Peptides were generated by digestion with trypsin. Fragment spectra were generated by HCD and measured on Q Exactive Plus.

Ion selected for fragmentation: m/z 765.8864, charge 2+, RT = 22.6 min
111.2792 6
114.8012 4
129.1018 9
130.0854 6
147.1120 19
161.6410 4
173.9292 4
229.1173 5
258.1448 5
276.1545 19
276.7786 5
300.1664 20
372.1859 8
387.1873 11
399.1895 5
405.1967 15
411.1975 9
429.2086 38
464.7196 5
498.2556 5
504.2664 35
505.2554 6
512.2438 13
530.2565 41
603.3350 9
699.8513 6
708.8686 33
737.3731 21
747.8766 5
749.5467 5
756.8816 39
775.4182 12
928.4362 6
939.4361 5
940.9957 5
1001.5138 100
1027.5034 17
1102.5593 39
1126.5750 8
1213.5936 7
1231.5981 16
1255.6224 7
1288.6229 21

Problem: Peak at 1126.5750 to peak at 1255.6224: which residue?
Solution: A residue mass of 129.0426, that of glutamate (E), matches the observed gap of 129.0474.

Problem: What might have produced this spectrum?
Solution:
1) K[GG]GETPETAVVEEK (confidence 0.99)

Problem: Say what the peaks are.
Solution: y1-18 = 129.1018 | y1-17 = 130.0854 | y1 = 147.1120 | internal-VE = 229.1173 | y2-18 = 258.1448 | y2 = 276.1545 | b2 = 300.1664 | y3-18 = 387.1873 | internal-PETA = 399.1895 | y3 = 405.1967 | b3-18 = 411.1975 | b3 = 429.2086 | b8^2 = 464.7196 | internal-PETAV = 498.2556 | y4 = 504.2664 | b9-18^2 = 505.2554 | b4-18 = 512.2438 | b4 = 530.2565 | y5 = 603.3350 | p-18^2 = 756.8816 | y7 = 775.4182 | b8 = 928.4362 | y9 = 1001.5138 | b9 = 1027.5034 | y10 = 1102.5593 | b10 = 1126.5750 | y11-18 = 1213.5936 | y11 = 1231.5981 | b11 = 1255.6224 | y12 = 1288.6229